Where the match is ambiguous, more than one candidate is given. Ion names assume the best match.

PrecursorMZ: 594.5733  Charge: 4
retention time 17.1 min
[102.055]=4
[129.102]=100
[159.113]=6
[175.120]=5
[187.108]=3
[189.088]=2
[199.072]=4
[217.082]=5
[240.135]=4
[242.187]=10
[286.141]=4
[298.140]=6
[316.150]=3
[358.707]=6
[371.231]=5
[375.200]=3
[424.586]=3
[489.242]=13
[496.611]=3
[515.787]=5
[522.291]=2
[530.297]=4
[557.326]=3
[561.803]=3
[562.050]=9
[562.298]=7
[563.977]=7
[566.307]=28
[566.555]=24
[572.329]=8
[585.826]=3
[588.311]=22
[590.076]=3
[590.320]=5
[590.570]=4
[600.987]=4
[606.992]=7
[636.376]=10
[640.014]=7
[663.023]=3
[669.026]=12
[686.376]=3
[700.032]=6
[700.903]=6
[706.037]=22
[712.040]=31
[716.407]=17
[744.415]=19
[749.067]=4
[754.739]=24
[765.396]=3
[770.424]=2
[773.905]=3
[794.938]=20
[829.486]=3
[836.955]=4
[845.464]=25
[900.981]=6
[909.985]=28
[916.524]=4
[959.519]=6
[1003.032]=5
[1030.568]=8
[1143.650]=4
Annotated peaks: y1 +R (175.120) | y3 +AE (375.200) | y4 +N (489.242) | y5 +V (588.311) | y6 +K (716.407) | y6^2 (358.707) | y7 +I (829.486) | y8 +S (916.524) | y9 +N (1030.568) | y9^2 (515.787) | y10 +I (1143.650) | y10^2 (572.329) | y11^2 +K (636.376) | y11^3 (424.586) | y12^2 +E (700.903) | y13^2 +S (744.415) | y13^3 (496.611) | y14^2 +T (794.938) | y14^3 (530.297) | y15^2 +T (845.464) | y15^3 (563.977) | y16^2 +E (909.985) | y16^3 (606.992) | y17^2 +V (959.519) | y17^3 (640.014) | y18^2 +S (1003.032) | y18^3 (669.026) | y19^3 +E (712.040) | y20^3 +K (754.739) | y20^4 (566.307) | b2 +IK (242.187) | b3 +E (371.231) | b5 +SV (557.326) | b6 +E (686.376) | b14^2 (773.905) | y15-17^2 (836.955) | y16-18^2 (900.981) | b14-17^2 (765.396) | prec-18^4 (590.076) | prec-17^4 (590.320) | int. SV-28 (159.113) | int. SV (187.108) | int. TS (189.088) | int. ES-18 (199.072) | int. ES (217.082) | int. ESV-18 (298.140) | int. ESV (316.150) | immonium E (102.055) | y20^4+i (566.555) | prec-17^4+i (590.570)
Call: IKESVETTSEKINSIKVNAER
Reliability: 0.90
Next best: none
Molecular formula: C100H175N29O37
Calculated mass: 2374.2704 Da
Precursor error: -2.6 ppm
Cleavages seen: 19 of 20
Protein: Methyl-accepting chemotaxis protein (MCP) (MMP0929, Q6LYQ9)
Order not shown by the fragments: A19-E20

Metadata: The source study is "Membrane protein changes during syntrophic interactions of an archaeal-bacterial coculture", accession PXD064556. The study covers Nitratidesulfovibrio vulgaris str. Hildenborough and Methanococcus maripaludis S2. Conditions of this sample: treatment: monoculture; material: whole cells; medium: CCMA medium, anaerobic, 37 °C; time: stationary phase. Protein digestion was performed with trypsin. The spectra come from Orbitrap Exploris 480, and fragmentation was by HCD.